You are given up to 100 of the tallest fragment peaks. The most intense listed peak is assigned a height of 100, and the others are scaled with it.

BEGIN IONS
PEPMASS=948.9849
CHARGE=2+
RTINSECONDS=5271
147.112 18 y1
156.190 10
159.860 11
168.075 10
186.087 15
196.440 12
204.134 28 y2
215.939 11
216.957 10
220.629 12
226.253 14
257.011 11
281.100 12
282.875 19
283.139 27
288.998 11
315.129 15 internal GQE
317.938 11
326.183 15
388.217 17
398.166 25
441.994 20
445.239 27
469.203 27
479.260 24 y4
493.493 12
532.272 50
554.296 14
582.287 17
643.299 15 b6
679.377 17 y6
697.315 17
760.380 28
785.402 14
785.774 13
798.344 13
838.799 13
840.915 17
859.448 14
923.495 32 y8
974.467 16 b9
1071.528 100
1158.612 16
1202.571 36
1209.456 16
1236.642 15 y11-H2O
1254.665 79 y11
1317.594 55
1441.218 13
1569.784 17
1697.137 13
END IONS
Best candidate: VTQGQEPPHLMSLFQGK (confidence 85%); or anything else (confidence 15%)
Chemical formula: C84H133N23O25S | Precursor mass error: -0.6 ppm | Protein match: Scinderin like b (scinlb, A0A671XT38) | Residues: 523-539 | Precursor neutral mass: 1895.955 Da

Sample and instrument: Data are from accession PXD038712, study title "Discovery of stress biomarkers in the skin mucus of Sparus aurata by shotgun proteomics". Sampled organism(s): Sparus aurata. Experimental condition: material: skin mucus; treatment: hypoxia. The proteins underwent trypsin digestion. MS/MS acquired on Q Exactive.